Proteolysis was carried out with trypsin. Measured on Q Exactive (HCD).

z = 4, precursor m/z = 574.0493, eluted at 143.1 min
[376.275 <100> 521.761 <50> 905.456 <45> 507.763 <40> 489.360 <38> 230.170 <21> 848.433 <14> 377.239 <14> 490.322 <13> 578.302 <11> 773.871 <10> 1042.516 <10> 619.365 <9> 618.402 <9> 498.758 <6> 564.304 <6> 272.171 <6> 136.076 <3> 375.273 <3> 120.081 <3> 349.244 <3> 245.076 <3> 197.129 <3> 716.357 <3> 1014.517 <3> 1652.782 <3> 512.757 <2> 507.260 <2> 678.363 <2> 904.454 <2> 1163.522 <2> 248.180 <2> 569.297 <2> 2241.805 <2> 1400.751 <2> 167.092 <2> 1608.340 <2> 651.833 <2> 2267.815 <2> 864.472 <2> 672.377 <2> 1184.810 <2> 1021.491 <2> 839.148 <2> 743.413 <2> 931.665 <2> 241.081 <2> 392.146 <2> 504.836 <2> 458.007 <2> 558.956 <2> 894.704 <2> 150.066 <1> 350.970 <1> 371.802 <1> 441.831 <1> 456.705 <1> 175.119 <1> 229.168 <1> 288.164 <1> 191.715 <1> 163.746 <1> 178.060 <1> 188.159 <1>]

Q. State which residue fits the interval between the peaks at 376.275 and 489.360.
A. Peak-to-peak difference 113.085; matches leucine or isoleucine (L/I), residue mass 113.084.

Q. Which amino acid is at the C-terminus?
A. Lysine, symbol K.

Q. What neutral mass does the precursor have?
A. It is 2292.168 Da, since (m/z − 1.00728) × 4 gives that value.

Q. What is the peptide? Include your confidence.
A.
  [TMT6plex]-FIEGGDGHLFEDEEIK[TMT6plex]	very strong, 99%

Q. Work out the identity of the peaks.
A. 120.08 is F immonium; 230.17 is intact tag; 245.08 is ED internal; 349.24 is a1; 376.28 is y1; 377.24 is b1; 392.15 is FED internal; 489.36 is y2; 490.32 is b2; 512.76 is b8-H2O^2+; 521.76 is b8^2+; 569.30 is b9-H2O^2+; 578.30 is b9^2+; 618.40 is y3; 619.37 is b3; 651.83 is b10^2+; 716.36 is b11^2+; 773.87 is b12^2+; 848.43 is b6; 905.46 is b7; 1014.52 is a8; 1042.52 is b8